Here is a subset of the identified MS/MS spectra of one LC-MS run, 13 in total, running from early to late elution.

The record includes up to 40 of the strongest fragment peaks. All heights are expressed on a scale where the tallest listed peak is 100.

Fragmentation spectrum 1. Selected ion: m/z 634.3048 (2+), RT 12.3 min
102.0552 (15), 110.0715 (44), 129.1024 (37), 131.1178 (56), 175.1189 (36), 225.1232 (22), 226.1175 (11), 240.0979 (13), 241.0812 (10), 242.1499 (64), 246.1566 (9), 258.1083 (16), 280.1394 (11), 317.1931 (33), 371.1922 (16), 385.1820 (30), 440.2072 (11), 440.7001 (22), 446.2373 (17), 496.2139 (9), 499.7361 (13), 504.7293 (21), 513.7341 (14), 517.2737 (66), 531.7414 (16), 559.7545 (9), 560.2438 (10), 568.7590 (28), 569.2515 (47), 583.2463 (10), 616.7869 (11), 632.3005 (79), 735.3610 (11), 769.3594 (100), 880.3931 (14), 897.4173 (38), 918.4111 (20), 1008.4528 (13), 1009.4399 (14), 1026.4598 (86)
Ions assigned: y1 = 175.12, y2 = 246.16, y3 = 317.19, y4 = 446.24, y5 = 517.27, y6 = 632.30, y7 = 769.36, y7^2 = 385.18, y8 = 897.42, y9 = 1026.46, y9^2 = 513.73, b2 = 242.15, b3 = 371.19, y8-NH3 = 880.39, y8-H2O^2 = 440.21, y8-NH3^2 = 440.70, y9-H2O = 1008.45, y9-NH3 = 1009.44, y9-H2O^2 = 504.73, y10-H2O^2 = 568.76, y10-NH3^2 = 569.25, b2-NH3 = 225.12, int(QE-H2O) = 240.10, int(QE) = 258.11, imm(E) = 102.06, imm(H) = 110.07
Candidate: LQEQHDAEAAR
Confidence: near certain
Bond coverage: 9 of 10
Residues the ladder does not order: L1-Q2

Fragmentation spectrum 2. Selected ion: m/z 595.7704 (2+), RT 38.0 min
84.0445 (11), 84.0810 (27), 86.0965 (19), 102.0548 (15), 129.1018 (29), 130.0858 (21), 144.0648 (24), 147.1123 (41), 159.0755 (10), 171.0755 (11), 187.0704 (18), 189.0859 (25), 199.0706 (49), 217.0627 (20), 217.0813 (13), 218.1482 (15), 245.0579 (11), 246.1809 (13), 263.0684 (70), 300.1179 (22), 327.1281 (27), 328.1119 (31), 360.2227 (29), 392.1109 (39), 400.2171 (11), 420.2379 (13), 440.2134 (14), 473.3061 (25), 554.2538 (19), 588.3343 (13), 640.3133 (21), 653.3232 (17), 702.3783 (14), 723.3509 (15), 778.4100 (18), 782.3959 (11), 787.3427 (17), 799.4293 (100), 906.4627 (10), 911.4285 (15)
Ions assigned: y1 = 147.11, y2 = 246.18, y3 = 360.22, y4 = 473.31, y5 = 588.33, y6 = 702.38, y7 = 799.43, y7^2 = 400.22, b2 = 263.07, b3 = 392.11, y1-H2O = 129.10, y1-NH3 = 130.09, y7-NH3 = 782.40, b2-CH4SO = 199.07, b2-H2O = 245.06, b3-CH4SO = 328.11, int(PND) = 327.13, int(PNDI) = 440.21, int(PNDIN) = 554.25, int(PNDINV) = 653.32, imm(E-H2O) = 84.04, imm(K-NH3) = 84.08, imm(L/I) = 86.10, imm(E) = 102.05
Candidate: M(ox)DEPNDINVK
Confidence: near certain
Bond coverage: 8 of 9
Residues the ladder does not order: M1-D2

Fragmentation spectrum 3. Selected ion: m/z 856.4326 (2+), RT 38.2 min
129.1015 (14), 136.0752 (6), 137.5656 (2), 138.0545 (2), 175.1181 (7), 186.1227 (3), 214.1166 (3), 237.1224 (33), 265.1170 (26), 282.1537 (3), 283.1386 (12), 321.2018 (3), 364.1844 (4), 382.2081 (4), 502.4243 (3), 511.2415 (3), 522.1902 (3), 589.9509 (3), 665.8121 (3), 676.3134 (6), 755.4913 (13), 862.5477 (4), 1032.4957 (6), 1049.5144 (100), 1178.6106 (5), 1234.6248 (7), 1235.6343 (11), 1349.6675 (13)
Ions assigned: y1 = 175.12, y5 = 676.31, y8 = 1049.51, y10 = 1234.62, b2 = 265.12, b3 = 364.18, a2 = 237.12, int(GK) = 186.12, int(VN) = 214.12, imm(Y) = 136.08
Candidate: TYVNGKPYINYSHR
Confidence: very likely
Bond coverage: 6 of 13
Residues the ladder does not order: T1-Y2, G5-K6, P7-I9, N10-H13

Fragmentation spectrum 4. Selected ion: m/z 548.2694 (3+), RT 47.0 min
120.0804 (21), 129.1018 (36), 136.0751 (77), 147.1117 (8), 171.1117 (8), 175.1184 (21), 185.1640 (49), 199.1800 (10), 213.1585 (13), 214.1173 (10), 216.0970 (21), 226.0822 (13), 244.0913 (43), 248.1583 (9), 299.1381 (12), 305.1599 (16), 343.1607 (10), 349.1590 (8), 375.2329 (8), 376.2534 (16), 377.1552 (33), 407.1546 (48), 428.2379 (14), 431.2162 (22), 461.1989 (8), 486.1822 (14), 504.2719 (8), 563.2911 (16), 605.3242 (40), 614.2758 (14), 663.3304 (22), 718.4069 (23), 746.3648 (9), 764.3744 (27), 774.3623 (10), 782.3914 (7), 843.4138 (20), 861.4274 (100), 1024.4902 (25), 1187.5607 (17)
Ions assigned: y1 = 147.11, y2 = 248.16, y3 = 376.25, y6 = 663.33, y7 = 764.37, y8 = 861.43, y8^2 = 431.22, y9 = 1024.49, y10 = 1187.56, b2 = 213.16, y1-H2O = 129.10, y7-H2O = 746.36, y8-H2O = 843.41, a2 = 185.16, int(VN) = 214.12, int(NE-CO) = 216.10, int(NE-H2O) = 226.08, int(NE) = 244.09, int(VNE) = 343.16, int(NEY) = 407.15, int(PTDGD) = 486.18, int(PTDGDK) = 614.28, imm(Y) = 136.08
Candidate: IVNEYYPTDGDKTK
Confidence: near certain
Bond coverage: 9 of 13
Residues the ladder does not order: I1-V2, N3-E4, D9-D11

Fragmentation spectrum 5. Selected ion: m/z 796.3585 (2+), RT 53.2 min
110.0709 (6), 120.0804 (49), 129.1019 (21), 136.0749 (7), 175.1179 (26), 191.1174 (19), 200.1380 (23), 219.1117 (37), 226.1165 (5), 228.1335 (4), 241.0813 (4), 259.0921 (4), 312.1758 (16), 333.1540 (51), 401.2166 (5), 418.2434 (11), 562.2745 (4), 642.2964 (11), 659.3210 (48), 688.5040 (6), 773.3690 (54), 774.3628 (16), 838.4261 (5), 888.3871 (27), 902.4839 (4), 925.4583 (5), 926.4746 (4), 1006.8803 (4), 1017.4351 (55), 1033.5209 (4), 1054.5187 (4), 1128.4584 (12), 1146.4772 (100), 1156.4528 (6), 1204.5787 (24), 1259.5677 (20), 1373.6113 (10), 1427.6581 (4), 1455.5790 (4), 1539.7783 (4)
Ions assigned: y1 = 175.12, y2 = 312.18, y4 = 562.27, y5 = 659.32, y6 = 773.37, y7 = 888.39, y8 = 1017.44, y9 = 1146.48, y10 = 1259.57, y11 = 1373.61, b2 = 219.11, b3 = 333.15, y5-NH3 = 642.30, y9-H2O = 1128.46, a2 = 191.12, int(NI-CO) = 200.14, int(NI) = 228.13, int(EE-H2O) = 241.08, int(EE) = 259.09, imm(H) = 110.07, imm(F) = 120.08, imm(Y) = 136.07
Candidate: FANIEEDNPSYHR
Confidence: near certain
Bond coverage: 10 of 12
Residues the ladder does not order: F1-A2, S10-Y11

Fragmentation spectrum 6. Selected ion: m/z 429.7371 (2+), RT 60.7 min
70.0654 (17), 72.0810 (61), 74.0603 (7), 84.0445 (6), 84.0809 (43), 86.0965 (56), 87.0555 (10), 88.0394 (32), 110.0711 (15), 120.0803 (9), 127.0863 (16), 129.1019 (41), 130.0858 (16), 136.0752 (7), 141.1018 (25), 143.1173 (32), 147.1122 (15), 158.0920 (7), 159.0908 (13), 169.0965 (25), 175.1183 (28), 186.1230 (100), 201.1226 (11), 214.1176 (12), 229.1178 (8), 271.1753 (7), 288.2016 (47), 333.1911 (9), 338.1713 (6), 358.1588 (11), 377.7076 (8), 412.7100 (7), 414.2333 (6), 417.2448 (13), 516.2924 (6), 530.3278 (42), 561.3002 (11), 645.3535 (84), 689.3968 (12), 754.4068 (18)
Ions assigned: y1 = 175.12, y2 = 288.20, y3 = 417.24, y4 = 530.33, y5 = 645.35, b2 = 214.12, y1-NH3 = 158.09, y2-NH3 = 271.18, a1 = 87.06, a2 = 186.12, int(DL-CO) = 201.12, int(DL) = 229.12, int(DLE) = 358.16, imm(V) = 72.08, imm(E-H2O) = 84.04, imm(L/I) = 86.10, imm(D) = 88.04
Candidate: NVDLEIR
Confidence: near certain
Bond coverage: 5 of 6
Residues the ladder does not order: N1-V2

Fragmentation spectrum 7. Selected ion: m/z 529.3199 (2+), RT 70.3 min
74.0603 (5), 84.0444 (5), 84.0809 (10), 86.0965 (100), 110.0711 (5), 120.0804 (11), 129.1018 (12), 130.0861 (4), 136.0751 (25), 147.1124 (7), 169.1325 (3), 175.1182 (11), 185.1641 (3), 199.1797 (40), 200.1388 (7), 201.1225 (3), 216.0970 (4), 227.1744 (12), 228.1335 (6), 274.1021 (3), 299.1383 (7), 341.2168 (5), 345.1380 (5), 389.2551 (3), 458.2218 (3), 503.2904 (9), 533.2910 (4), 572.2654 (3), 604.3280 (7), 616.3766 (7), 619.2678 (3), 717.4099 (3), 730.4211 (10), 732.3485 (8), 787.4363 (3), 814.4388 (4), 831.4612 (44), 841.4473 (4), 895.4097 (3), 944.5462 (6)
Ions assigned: y1 = 147.11, y5 = 533.29, y6 = 604.33, y7 = 717.41, y8 = 831.46, y9 = 944.55, b2 = 227.17, b3 = 341.22, y1-H2O = 129.10, y1-NH3 = 130.09, a2 = 199.18, int(IN-CO) = 200.14, int(IN) = 228.13, int(ASD) = 274.10, int(ASDA) = 345.14, imm(K-NH3) = 84.08, imm(L/I) = 86.10
Candidate: IINIASDAIK
Confidence: very likely
Bond coverage: 6 of 9
Residues the ladder does not order: S6-I9

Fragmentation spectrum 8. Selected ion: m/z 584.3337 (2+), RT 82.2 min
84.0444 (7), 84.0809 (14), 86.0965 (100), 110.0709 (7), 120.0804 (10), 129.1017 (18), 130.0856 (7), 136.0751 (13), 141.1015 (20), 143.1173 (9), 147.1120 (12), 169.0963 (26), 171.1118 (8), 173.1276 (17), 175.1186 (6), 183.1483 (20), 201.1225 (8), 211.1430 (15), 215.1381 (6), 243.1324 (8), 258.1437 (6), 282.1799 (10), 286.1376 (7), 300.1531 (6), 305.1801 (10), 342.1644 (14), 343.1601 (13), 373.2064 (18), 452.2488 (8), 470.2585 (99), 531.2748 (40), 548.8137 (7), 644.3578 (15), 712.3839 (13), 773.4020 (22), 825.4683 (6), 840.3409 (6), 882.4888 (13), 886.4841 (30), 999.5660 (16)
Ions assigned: y1 = 147.11, y3 = 305.18, y5 = 531.27, y6 = 644.36, y7 = 773.40, y8 = 886.48, y9 = 999.57, y10^2 = 548.81, b2 = 169.10, b3 = 282.18, y1-H2O = 129.10, y1-NH3 = 130.09, a2 = 141.10, int(PL-CO) = 183.15, int(PL) = 211.14, int(LE-CO) = 215.14, int(LE) = 243.13, imm(E-H2O) = 84.04, imm(K-NH3) = 84.08, imm(L/I) = 86.10
Candidate: APLLELPEGTK
Confidence: near certain
Bond coverage: 8 of 10
Residues the ladder does not order: P7-E8, G9-T10

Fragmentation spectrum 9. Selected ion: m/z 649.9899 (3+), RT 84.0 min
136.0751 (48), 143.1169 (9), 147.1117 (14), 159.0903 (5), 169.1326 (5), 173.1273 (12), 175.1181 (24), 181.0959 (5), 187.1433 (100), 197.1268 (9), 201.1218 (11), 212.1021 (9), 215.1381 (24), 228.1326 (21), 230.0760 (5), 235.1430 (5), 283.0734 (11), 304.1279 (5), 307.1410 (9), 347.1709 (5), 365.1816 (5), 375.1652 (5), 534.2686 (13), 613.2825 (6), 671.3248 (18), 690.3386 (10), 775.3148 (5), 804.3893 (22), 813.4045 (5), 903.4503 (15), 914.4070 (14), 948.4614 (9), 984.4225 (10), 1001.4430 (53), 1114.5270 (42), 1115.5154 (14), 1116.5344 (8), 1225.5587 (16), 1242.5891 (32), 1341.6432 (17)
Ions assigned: y1 = 175.12, y4 = 534.27, y5 = 671.32, y7 = 914.41, y8 = 1001.44, y9 = 1114.53, y10 = 1242.59, y11 = 1341.64, b2 = 215.14, y8-NH3 = 984.42, y10-NH3 = 1225.56, y10-NH3^2 = 613.28, b2-H2O = 197.13, a2 = 187.14, int(IS-CO) = 173.13, int(IS) = 201.12, int(VQ) = 228.13, imm(Y) = 136.08
Candidate: TIAGTYVQISNEHLMDR
Confidence: near certain
Bond coverage: 9 of 16
Residues the ladder does not order: T1-I2, A3-Y6, N11-E12, L14-D16

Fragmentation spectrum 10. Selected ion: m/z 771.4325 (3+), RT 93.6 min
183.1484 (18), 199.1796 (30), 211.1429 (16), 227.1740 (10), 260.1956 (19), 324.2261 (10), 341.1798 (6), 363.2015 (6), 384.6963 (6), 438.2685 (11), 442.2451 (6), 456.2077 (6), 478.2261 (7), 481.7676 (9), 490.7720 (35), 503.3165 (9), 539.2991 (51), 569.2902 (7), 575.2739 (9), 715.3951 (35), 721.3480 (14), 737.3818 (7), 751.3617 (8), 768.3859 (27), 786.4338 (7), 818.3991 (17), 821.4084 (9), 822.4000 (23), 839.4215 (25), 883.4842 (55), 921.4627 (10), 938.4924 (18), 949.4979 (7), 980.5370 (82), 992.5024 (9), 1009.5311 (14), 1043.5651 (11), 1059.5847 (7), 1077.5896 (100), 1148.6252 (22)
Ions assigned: y2 = 260.20, y4 = 503.32, y6 = 715.40, y7 = 786.43, y8 = 883.48, y8^2 = 442.25, y9 = 980.54, y9^2 = 490.77, y10 = 1077.59, y10^2 = 539.30, y11 = 1148.63, y18^2 = 938.49, y20^2 = 1043.57, b2 = 227.17, b3 = 324.23, y9-H2O^2 = 481.77, y10-H2O = 1059.58, a2 = 199.18, int(IP-CO) = 183.15, int(IP) = 211.14, int(PDK) = 341.18, int(APPP) = 363.20, int(PILN) = 438.27, int(PDKD) = 456.21, int(PPAPD) = 478.23, int(PDKDL) = 569.29
Candidate: IIPILNTNDAVAPPPAPDKDLK
Confidence: near certain
Bond coverage: 11 of 21
Residues the ladder does not order: L5-V11, P17-D18, K19-D20, L21-K22

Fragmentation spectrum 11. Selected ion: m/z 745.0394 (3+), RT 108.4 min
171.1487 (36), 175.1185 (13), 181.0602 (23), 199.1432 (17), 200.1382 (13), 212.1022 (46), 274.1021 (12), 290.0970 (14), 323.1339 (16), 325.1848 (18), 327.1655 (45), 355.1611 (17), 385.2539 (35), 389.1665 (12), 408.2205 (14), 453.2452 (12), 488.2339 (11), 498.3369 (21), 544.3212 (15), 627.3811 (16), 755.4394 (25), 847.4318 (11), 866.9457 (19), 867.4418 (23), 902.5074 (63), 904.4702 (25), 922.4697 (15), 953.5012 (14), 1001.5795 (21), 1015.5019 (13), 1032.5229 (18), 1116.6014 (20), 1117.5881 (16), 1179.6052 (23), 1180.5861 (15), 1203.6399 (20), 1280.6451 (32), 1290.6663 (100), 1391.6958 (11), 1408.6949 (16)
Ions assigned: y4 = 544.32, y7 = 904.47, y8 = 1032.52, y9 = 1179.61, y10 = 1280.65, y11 = 1408.69, y14^2 = 866.95, b3 = 274.10, y8-NH3 = 1015.50, y11-NH3 = 1391.70, y15-NH3^2 = 922.47, b4-H2O = 355.16, int(VQP) = 325.18, int(QPNI) = 453.25, y14^2 13C = 867.44
Candidate: ESGVQPNIQTFQSC(cam)LHFLK
Confidence: very likely
Bond coverage: 8 of 18
Residues the ladder does not order: E1-G3, V4-Q5, P6-I8, S13-L15, H16-K19

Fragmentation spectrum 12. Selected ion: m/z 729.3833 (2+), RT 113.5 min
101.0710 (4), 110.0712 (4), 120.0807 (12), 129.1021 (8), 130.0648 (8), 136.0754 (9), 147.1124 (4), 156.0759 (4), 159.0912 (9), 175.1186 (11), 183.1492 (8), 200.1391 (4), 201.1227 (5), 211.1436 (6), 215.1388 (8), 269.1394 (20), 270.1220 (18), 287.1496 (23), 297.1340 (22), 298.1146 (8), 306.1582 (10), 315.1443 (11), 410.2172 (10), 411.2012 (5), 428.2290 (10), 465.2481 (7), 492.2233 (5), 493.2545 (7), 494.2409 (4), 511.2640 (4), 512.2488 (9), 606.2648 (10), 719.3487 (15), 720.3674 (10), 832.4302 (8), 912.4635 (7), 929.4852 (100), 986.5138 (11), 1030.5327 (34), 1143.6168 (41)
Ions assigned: y1 = 175.12, y2 = 306.16, y4 = 492.22, y5 = 606.26, y6 = 719.35, y7 = 832.43, y8 = 929.49, y8^2 = 465.25, y9 = 1030.53, y10 = 1143.62, b2 = 315.14, b3 = 428.23, y8-NH3 = 912.46, b2-H2O = 297.13, b2-NH3 = 298.11, b3-H2O = 410.22, b3-NH3 = 411.20, b4-H2O = 511.26, b4-NH3 = 512.25, a1 = 101.07, a2 = 287.15, int(PL-CO) = 183.15, int(PL) = 211.14, int(LT) = 215.14, imm(W) = 159.09
Candidate: QWLTPLLNGEMR
Confidence: near certain
Bond coverage: 9 of 11
Residues the ladder does not order: Q1-W2, G9-E10

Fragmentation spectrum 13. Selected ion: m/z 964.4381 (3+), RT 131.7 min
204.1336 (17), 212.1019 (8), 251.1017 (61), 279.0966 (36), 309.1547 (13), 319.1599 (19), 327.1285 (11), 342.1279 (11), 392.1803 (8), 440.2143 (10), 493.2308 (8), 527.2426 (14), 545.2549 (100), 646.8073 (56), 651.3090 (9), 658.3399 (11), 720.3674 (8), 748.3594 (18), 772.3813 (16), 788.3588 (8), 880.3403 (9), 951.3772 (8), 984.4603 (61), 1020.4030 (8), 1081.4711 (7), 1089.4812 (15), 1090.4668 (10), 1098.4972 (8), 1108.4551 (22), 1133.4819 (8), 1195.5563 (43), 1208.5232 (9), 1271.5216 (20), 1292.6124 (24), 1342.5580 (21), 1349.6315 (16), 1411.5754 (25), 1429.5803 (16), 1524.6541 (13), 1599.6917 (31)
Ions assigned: y2 = 204.13, y3 = 319.16, y5 = 545.25, y6 = 658.34, y7 = 772.38, y9 = 984.46, y10 = 1098.50, y11 = 1195.56, y12 = 1292.61, y12^2 = 646.81, y13 = 1349.63, b2 = 279.10, b3 = 392.18, b4 = 493.23, b9 = 1108.46, b10 = 1271.52, b11 = 1342.56, b12 = 1429.58, b14 = 1599.69, y5-H2O = 527.24, y10-NH3 = 1081.47, b12-H2O = 1411.58, b13-H2O = 1524.65, a2 = 251.10, int(PN) = 212.10, int(PPN) = 309.15, int(NPD) = 327.13, int(PED) = 342.13, int(PDNL) = 440.21, int(PNPDNL) = 651.31
Candidate: DYLTDFSEHYASLGPPNPDNLPEDGK
Confidence: near certain
Bond coverage: 17 of 25
Residues the ladder does not order: D1-Y2, D5-H9, P18-D19, P22-E23, G25-K26

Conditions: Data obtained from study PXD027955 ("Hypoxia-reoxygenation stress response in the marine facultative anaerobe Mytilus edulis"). This sample is of Mytilus edulis origin. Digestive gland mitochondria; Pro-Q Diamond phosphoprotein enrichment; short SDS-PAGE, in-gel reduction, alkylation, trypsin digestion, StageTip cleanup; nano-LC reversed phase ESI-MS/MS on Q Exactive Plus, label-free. Sample details: material: digestive gland mitochondria; extract: phosphoprotein enrichment; treatment: hypoxia-reoxygenation (10 min anoxia, 15 min reoxygenation). The enzyme used for digestion was trypsin.